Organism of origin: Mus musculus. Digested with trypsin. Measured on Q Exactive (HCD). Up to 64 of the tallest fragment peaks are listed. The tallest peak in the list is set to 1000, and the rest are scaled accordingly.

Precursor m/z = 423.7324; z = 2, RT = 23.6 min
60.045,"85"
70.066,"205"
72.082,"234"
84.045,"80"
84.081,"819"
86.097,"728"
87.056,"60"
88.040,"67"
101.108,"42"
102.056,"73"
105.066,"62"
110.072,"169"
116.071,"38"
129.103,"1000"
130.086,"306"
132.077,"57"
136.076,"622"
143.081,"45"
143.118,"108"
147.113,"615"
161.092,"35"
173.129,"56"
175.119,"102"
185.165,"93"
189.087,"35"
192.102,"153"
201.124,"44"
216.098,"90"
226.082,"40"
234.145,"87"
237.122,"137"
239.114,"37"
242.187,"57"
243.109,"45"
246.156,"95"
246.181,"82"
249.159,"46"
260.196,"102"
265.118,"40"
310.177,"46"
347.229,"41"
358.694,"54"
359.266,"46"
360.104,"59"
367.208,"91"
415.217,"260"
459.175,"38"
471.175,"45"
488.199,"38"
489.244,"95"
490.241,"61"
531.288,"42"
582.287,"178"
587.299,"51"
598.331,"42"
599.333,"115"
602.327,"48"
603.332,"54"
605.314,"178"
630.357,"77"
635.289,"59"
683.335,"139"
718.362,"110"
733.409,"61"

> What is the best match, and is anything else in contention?
KDEDVLK, 98%

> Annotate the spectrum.
72.082 → imm V
84.045 → imm E-H2O
84.081 → imm K-NH3
86.097 → imm L/I
88.040 → imm D
101.108 → a(1)
102.056 → imm E
129.103 → y(1)-H2O
130.086 → y(1)-NH3
147.113 → y(1)
242.187 → y(2)-H2O
260.196 → y(2)
359.266 → y(3)
360.104 → internal-DED
415.217 → p-NH3²⁺
459.175 → internal-DEDV
471.175 → b(4)-NH3
488.199 → b(4)
603.332 → y(5)
718.362 → y(6)

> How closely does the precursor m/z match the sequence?
Theoretical m/z = 423.7320, thus error = +0.9 ppm.

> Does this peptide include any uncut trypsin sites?
n = 1; after K1.

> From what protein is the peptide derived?
ATP-dependent RNA helicase DDX39A (Ddx39a, Q8VDW0), residues 155 to 161.

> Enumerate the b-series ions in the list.
b4.